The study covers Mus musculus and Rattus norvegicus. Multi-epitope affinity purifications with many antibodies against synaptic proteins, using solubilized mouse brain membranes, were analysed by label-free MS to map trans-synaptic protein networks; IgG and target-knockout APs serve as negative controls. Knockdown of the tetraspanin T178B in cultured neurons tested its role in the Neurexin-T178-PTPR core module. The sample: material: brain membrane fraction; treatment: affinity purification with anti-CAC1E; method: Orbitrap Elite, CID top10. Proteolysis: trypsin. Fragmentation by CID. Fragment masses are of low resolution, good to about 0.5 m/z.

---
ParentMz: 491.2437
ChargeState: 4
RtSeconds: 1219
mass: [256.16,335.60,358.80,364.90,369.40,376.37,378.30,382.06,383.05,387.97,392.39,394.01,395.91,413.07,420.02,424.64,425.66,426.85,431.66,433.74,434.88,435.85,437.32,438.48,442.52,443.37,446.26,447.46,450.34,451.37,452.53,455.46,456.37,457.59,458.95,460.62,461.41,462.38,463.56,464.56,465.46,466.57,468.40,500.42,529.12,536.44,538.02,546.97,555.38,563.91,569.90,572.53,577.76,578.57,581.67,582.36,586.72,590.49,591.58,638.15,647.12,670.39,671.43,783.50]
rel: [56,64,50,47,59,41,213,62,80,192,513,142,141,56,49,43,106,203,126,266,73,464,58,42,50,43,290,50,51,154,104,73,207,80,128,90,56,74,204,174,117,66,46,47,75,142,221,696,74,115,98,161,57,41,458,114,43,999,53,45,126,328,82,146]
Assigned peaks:
m/z 395.91: y7++
m/z 446.26: y8++ +T
m/z 546.97: y10++ +NS
m/z 590.49: y11++ +S
m/z 394.01: y11+++
m/z 647.12: y12++ +L
m/z 431.66: y12+++
m/z 569.90: y16+++
m/z 256.16: b2 +VR
m/z 468.40: b4 +PN(+0.98)
m/z 555.38: b5 +S
m/z 670.39: b6 +D
m/z 783.50: b7 +L
m/z 392.39: b7++
m/z 435.85: b8++ +S
m/z 536.44: b10++ +NS
m/z 671.43: b6 M+1
Rank 1: VRPN(+0.98)SDLSNSTGQSPHHK
Posterior probability: 0.85
Calculated monoisotopic mass: 1960.9351 Da
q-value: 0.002
Protein: MAP/microtubule affinity-regulating kinase 3 (Mark3, Q03141)